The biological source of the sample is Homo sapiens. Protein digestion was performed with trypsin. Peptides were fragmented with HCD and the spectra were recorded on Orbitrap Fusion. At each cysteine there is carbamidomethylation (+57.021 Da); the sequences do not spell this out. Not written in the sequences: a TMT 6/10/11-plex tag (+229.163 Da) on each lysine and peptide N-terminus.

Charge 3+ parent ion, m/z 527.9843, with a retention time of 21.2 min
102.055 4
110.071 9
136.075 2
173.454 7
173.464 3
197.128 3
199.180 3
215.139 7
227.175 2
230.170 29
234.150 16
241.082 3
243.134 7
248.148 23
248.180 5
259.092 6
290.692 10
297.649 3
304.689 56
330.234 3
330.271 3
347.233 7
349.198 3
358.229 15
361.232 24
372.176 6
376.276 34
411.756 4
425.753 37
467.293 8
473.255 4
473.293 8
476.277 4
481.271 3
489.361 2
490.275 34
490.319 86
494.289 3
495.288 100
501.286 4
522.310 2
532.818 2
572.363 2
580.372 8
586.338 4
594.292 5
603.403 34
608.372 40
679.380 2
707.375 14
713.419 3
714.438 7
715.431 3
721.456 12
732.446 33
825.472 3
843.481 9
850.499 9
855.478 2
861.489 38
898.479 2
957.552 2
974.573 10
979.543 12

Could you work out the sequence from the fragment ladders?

The precursor is at m/z 527.9843, its charge is 3+, and its neutral mass is 1580.931 Da.

y series, C-terminal end first, starting from the mass of water plus a proton (19.018):
y1 376.276: +357.258 = K(+229.16)
y2 490.319: +114.043 = N
y3 603.403: +113.084 = L/I
y4 732.446: +129.043 = E
y5 861.489: +129.043 = E
y6 974.573: +113.084 = L/I
From: last y ion; to: whole peptide (MH+); difference: 607.37 = an open gap

The b ladder begins at 1.007 (a proton) and is read from the N-terminus:
b1 358.229: +357.222 = Q with the terminal +229.16
b2 495.288: +137.059 = H
b3 608.372: +113.084 = L/I
b4 721.456: +113.084 = L/I
b5 850.499: +129.043 = E
b6 979.543: +129.044 = E
What remains between the final b ion and the whole peptide (MH+, less water)? 584.38 = an open gap

The sequence assigned to this spectrum is QHLLEEINK, and its computed mass is 1580.929 Da. The steps do not tell L from I, so the letters chosen there are not shown by the ladders.

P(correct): 99%
Matched peaks: 376.276 = y1 | 490.319 = y2 | 603.403 = y3 | 732.446 = y4 | 861.489 = y5 | 974.573 = y6 | 358.229 = b1 | 495.288 = b2 | 248.148 = b2++ | 608.372 = b3 | 304.689 = b3++ | 721.456 = b4 | 361.232 = b4++ | 850.499 = b5 | 425.753 = b5++ | 979.543 = b6 | 490.275 = b6++ | 473.293 = y2-NH3 | 714.438 = y4-H2O | 843.481 = y5-H2O | 957.552 = y6-NH3 | 481.271 = b6-H2O++ | 330.234 = a1 | 467.293 = a2 | 580.372 = a3 | 522.310 = parent-NH3+++ | 199.180 = internal LL-CO | 215.139 = internal LE-CO | 227.175 = internal LL | 241.082 = internal EE-H2O | 243.134 = internal LE | 259.092 = internal EE | 372.176 = internal LEE | 102.055 = E immonium | 110.071 = H immonium | 230.170 = whole tag